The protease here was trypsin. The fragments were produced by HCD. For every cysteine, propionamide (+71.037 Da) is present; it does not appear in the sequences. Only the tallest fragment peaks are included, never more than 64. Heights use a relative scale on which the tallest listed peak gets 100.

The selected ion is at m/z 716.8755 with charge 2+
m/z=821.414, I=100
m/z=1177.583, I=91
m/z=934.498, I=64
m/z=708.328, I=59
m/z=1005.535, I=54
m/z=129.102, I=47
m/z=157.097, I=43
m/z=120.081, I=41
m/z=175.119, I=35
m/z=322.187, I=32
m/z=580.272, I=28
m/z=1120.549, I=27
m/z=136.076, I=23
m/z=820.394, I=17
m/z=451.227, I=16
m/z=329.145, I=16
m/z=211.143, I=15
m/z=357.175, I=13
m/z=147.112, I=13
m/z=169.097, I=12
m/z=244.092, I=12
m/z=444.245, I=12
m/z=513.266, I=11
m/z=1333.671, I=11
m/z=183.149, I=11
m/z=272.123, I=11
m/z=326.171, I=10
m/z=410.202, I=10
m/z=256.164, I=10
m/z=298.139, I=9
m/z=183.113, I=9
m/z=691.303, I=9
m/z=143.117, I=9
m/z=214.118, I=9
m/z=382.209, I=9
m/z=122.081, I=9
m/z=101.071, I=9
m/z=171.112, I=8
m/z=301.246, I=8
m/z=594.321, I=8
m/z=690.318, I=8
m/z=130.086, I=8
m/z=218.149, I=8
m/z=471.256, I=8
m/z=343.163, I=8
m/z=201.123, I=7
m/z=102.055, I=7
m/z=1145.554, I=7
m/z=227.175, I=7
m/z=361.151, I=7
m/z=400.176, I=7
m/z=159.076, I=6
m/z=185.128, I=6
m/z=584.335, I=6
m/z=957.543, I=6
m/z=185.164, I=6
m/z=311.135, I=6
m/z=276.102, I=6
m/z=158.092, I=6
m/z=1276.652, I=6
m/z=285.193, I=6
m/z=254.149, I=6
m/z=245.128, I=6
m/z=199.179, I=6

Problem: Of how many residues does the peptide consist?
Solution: The peptide has 13 residues.

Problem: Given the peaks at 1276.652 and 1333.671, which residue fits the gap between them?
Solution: Delta = 57.019; match: glycine (G) (residue mass 57.021).

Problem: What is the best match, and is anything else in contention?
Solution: VGVGDALLQEEFR
Assignment confidence: secure
Could also be: none

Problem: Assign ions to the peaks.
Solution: 101.071: imm(Q) | 102.055: imm(E) | 120.081: imm(F) | 129.102: a2 | 157.097: b2 | 158.092: y1-NH3 | 175.119: y1 | 185.128: internal AL | 199.179: internal LL-CO | 214.118: internal GVG | 227.175: internal LL | 244.092: internal GDA | 256.164: b3 | 272.123: internal VGD | 322.187: y2 | 329.145: internal GVGD | 343.163: internal VGDA | 357.175: internal GDAL | 410.202: b5-H2O | 451.227: y3 | 580.272: y4 | 594.321: b7-H2O | 690.318: y5-H2O | 691.303: y5-NH3 | 708.328: y5 | 821.414: y6 | 934.498: y7 | 1005.535: y8 | 1177.583: y10 | 1276.652: y11 | 1333.671: y12

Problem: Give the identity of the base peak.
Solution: m/z 821.414 is assigned as y6, that is, the last 6 residues (LQEEFR), charge 1+.

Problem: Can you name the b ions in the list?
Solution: b2 and b3.

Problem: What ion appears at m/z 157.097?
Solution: What appears at m/z 157.097 is b2, namely the first 2 residues (VG), charge 1+.

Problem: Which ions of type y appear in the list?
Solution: y1, y2, y3, y4, y5, y6, y7, y8, y10, y11 and y12.